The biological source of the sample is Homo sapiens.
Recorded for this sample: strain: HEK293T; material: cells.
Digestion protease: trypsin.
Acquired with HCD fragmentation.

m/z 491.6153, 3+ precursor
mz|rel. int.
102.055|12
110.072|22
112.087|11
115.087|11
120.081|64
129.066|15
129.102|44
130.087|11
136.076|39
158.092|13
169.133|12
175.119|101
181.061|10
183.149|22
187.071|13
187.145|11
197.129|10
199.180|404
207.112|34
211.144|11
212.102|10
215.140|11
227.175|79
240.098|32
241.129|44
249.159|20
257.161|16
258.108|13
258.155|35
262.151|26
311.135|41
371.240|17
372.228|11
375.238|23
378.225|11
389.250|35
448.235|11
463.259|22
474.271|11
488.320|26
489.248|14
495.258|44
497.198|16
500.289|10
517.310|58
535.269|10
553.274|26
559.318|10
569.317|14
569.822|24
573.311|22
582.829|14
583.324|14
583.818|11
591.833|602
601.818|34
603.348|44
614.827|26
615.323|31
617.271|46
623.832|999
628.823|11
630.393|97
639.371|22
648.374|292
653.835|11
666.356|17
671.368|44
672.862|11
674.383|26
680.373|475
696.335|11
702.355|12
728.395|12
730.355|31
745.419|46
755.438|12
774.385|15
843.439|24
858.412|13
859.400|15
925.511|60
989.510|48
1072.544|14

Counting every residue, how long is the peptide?
12 residues in total.

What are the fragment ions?
y1 at 175.12, y3 at 389.25, y4 at 517.31, y5 at 630.39, y6 at 745.42, y8 at 989.51, y8^2 at 495.26, y9^2 at 573.31, y10^2 at 623.83, y11^2 at 680.37, b2 at 227.18, b7 at 843.44, y1-NH3 at 158.09, y3-H2O at 371.24, y3-NH3 at 372.23, y6-NH3 at 728.40, y8-CH4SO at 925.51, y8-CH4SO^2 at 463.26, y10-CH4SO^2 at 591.83, y10-H2O^2 at 614.83, y10-NH3^2 at 615.32, y11-CH4SO^2 at 648.37, y11-H2O^2 at 671.37, a2 at 199.18, internal IT-CO at 187.15, internal IT-H2O at 197.13, internal IT at 215.14, internal TR at 258.16, R-NH3 immonium at 112.09

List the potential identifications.
1. IITRPM(ox)DLQTLR - 0.99

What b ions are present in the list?
b2 and b7.